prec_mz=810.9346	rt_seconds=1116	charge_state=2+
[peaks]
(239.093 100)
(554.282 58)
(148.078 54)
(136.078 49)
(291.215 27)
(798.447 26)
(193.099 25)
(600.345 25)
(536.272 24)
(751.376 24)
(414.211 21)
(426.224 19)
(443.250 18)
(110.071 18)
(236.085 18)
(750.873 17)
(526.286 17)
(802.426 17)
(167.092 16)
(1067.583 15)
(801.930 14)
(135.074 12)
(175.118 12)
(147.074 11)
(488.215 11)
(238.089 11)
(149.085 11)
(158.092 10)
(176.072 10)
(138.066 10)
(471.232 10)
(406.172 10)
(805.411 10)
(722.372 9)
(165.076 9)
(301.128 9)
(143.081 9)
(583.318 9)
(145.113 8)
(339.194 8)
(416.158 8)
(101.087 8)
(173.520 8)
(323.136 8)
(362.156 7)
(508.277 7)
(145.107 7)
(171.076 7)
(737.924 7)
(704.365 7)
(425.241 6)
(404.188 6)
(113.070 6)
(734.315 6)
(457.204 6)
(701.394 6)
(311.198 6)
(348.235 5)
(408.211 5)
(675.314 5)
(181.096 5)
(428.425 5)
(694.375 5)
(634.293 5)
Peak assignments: b3 554.282 | y7 798.447 | y5 600.345 | b3-H2O 536.272 | b2 426.224 | immonium H 110.071 | a3 526.286 | parent-NH3^2 802.426 | y10 1067.583 | parent-H2O^2 801.930 | y1 175.118 | y1-NH3 158.092 | b6-H2O 805.411 | b5 722.372 | y5-NH3 583.318 | b1 339.194 | b5-H2O 704.365 | y6 701.394 | a1 311.198 | b2-H2O 408.211 | a5 694.375
Putative peptide: [+144.1021]-H[+57.0215]SQPATPTPLQSR
Confidence: probable
Mods: an iTRAQ 4-plex tag on the N-terminus and carbamidomethylation on H1
Elemental formula: C66[13C]3H113N22[15N]O22
Bond coverage: 8 of 12
Protein: PDZ and LIM domain protein 7 (PDLIM7, Q9NR12)
Taxon: Homo sapiens
Residues whose order the peaks leave open: P4-A5, P9-S12

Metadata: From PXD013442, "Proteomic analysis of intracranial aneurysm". The specimen is from Homo sapiens. The sample: material: brain vessel tissue; groups in itraq mix: control and three intracranial aneurysm subgroups (pooled). The proteins were cleaved with trypsin. Fragmentation: HCD; instrument: LTQ Orbitrap.